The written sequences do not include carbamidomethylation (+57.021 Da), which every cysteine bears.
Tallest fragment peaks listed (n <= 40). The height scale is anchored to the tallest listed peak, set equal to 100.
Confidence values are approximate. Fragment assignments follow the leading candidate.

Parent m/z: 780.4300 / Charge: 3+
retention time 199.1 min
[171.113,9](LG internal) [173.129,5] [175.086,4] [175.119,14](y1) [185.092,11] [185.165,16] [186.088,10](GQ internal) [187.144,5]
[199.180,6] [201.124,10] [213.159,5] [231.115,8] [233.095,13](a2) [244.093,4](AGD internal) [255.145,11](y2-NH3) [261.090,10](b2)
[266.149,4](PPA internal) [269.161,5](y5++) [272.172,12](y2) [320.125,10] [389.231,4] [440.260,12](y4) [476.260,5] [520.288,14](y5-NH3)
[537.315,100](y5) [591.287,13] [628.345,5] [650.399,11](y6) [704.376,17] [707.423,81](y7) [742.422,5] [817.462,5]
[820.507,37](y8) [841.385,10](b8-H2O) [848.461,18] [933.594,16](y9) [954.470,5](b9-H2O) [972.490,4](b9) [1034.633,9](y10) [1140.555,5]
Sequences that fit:
* EMAGDNKLLGQFTLIGIPPAPR as its M+1 isotope (prob. 90%)
Molecular formula: C105H172N28O30S | Calculated monoisotopic mass: 2337.2515 Da | Share of listed intensity explained: 71% | Cleavages seen: 11 of 21 | Protein match: Stress-70 protein, mitochondrial (HSPA9, P38646) | Taxon: Homo sapiens | Order not fixed by the main ion series: E1-M2, A3-L9, G10-F12, P19-A20

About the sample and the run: Sampled organism(s): Homo sapiens. Experimental condition: material: colon mucosa biopsy (sigmoid); clinical group: ulcerative colitis (non-inflamed tissue); method: nanoLC C18, Q Exactive Plus, positive DDA, label-free. The proteins had been digested by trypsin. Acquired with HCD fragmentation.